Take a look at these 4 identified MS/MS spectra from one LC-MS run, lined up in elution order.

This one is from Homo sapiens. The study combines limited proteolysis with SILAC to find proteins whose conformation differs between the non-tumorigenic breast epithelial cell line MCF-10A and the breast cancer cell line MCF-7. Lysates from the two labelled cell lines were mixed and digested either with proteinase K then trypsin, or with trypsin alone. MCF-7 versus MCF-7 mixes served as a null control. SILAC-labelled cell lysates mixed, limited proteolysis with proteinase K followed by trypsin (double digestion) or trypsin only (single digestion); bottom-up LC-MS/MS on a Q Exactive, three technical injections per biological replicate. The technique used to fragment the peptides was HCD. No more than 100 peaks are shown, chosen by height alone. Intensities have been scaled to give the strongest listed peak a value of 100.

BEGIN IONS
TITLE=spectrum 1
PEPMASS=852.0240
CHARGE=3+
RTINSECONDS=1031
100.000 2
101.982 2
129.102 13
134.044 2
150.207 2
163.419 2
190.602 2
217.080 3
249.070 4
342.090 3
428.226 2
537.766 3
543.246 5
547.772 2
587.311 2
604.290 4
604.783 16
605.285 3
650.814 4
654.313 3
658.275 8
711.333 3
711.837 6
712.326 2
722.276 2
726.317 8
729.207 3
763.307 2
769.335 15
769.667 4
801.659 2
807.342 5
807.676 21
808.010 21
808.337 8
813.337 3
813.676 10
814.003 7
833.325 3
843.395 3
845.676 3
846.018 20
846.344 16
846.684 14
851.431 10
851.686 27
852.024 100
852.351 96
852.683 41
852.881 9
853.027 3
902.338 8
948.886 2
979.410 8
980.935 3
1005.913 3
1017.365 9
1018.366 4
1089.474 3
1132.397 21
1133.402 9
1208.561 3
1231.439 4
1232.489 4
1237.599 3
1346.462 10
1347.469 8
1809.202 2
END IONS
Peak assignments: y1 (134.044); y2 (249.070); y6 (722.276); y8 (979.410); y10 (1208.561); y10^2+ (604.783); y12^2+ (711.837); y13^2+ (769.335); y16^2+ (948.886); b4 (428.226); b5 (543.246); b6 (658.275); b8 (902.338); b9 (1017.365); b10 (1132.397); b11 (1231.439); b12 (1346.462); b17^2+ (980.935); y7-H2O (833.325); precursor-H2O^3+ (846.018); int. DT (217.080); y10^2+ M+1 (605.285); b9 M+1 (1018.366); b10 M+1 (1133.402); b12 M+1 (1347.469)
Best match: RAAEDDEDDDVDTKKQ[+0.9840]KTDEDD (high)
Calculated monoisotopic mass: 2553.0474 Da | Precursor error: +1.1 ppm

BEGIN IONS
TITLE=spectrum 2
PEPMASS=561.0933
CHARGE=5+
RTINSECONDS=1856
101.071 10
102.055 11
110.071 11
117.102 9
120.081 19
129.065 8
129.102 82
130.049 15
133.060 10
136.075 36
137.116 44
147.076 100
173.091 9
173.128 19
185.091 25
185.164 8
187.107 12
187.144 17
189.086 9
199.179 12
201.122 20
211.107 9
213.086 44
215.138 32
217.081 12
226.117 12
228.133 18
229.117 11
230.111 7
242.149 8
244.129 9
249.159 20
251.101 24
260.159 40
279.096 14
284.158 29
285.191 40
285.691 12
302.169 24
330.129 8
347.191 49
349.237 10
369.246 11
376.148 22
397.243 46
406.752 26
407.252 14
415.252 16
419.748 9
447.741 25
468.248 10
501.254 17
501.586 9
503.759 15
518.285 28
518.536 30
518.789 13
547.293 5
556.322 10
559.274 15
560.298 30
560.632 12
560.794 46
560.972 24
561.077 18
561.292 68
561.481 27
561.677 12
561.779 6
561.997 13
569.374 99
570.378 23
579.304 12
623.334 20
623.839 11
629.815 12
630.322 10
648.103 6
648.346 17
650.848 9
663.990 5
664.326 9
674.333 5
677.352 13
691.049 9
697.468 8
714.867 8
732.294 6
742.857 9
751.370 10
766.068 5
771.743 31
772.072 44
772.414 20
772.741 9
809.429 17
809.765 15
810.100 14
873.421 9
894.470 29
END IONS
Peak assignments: y5 (569.374); y5^2+ (285.191); y6 (697.468); y6^2+ (349.237); y7^2+ (406.752); y12^2+ (714.867); y20^3+ (771.743); y21^3+ (809.429); b2 (213.086); b3 (376.148); b17^3+ (663.990); a2 (185.091); int. LGA (242.149); Imm-Q (101.071); Imm-E (102.055); Imm-Y (136.075); y5^2+ M+1 (285.691); y7^2+ M+1 (407.252); y5 M+1 (570.378); b17^3+ M+1 (664.326); y20^3+ M+1 (772.072); y21^3+ M+1 (809.765); y21^3+ M+2 (810.100)
Best match: PDYLGADQRKTKEDEKDDKPIRAL (high)
Calculated monoisotopic mass: 2800.4355 Da | Precursor error: -1.9 ppm

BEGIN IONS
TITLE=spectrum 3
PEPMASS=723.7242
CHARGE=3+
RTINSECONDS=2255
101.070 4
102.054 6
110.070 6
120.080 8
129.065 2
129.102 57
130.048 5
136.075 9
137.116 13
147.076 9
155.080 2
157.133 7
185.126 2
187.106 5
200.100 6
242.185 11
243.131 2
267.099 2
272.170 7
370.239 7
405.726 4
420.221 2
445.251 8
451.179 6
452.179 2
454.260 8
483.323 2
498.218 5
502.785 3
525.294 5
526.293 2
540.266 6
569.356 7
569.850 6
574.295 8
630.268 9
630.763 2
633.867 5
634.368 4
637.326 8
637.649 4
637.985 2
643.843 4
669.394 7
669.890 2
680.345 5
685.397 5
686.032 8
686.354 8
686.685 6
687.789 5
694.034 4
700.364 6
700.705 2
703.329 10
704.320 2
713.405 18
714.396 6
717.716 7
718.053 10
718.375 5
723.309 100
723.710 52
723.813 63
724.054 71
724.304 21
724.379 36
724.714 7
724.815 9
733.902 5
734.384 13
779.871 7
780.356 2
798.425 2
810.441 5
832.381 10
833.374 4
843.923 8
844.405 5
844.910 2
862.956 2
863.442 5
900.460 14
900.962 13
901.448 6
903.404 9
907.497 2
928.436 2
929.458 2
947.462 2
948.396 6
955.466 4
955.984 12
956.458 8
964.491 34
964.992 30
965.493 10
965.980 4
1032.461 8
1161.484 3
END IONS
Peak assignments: y4 (445.251); y5 (574.295); y6 (703.329); y7 (832.381); y8 (903.404); y9 (1032.461); y10 (1161.484); y13^2+ (779.871); y14^2+ (843.923); y15^2+ (900.460); y16^2+ (964.491); b2 (242.185); b3 (370.239); b4 (483.323); b9^2+ (569.356); b10^2+ (633.867); b11^2+ (669.394); b12^2+ (733.902); b13^2+ (798.425); b14^2+ (862.956); y16-H2O^2+ (955.466); y16-NH3^2+ (955.984); precursor-H2O^3+ (717.716); Imm-Q (101.070); Imm-E (102.054); b10^2+ M+1 (634.368); b11^2+ M+1 (669.890); precursor-H2O^3+ M+1 (718.053); y15^2+ M+1 (900.962); y16^2+ M+1 (964.992); y16^2+ M+2 (965.493)
Best match: LKQLKRQLEEAEEEAQRA (high)
Calculated monoisotopic mass: 2168.1549 Da | Precursor error: -1.9 ppm

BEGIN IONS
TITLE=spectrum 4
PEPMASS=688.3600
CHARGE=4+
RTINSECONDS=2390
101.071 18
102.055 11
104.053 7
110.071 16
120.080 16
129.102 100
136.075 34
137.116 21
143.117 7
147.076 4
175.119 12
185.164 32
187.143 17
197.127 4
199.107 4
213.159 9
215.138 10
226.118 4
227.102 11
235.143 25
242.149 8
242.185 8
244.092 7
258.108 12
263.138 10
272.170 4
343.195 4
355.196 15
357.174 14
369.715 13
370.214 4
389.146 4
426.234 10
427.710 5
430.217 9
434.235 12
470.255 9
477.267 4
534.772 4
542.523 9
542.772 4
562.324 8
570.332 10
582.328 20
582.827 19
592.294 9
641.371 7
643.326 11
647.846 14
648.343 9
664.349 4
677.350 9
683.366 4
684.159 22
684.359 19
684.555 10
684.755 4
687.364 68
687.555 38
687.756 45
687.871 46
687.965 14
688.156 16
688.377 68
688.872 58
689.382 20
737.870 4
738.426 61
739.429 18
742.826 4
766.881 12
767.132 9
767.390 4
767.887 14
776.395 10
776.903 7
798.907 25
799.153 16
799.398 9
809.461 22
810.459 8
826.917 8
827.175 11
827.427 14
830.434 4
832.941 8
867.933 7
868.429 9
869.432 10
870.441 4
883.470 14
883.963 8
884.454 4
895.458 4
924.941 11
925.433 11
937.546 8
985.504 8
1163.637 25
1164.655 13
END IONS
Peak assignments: y1 (175.119); y2 (272.170); y5 (570.332); y6 (641.371); y7 (738.426); y7^2+ (369.715); y8 (809.461); y9 (937.546); y11 (1163.637); y11^2+ (582.328); y12^2+ (647.846); y14^2+ (776.395); y15^2+ (832.941); y16^2+ (883.470); b2 (263.138); b5 (643.326); b8 (985.504); b11^2+ (664.349); y14-NH3^2+ (767.887); b7-H2O^2+ (427.710); b9-H2O^2+ (534.772); a2 (235.143); int. PAG (226.118); int. QTI (343.195); int. PEK (355.196); int. QEM (389.146); int. PEKA (426.234); Imm-Q (101.071); Imm-E (102.055); Imm-M (104.053); Imm-H (110.071); Imm-Y (136.075); y7^2+ M+1 (370.214); y11^2+ M+1 (582.827); y12^2+ M+1 (648.343); y7 M+1 (739.429); y14^2+ M+1 (776.903); y8 M+1 (810.459)
Best match: VYKDHQTITIQEMPEKAPAGQLPR (high)
Calculated monoisotopic mass: 2749.4221 Da | Precursor error: -4.1 ppm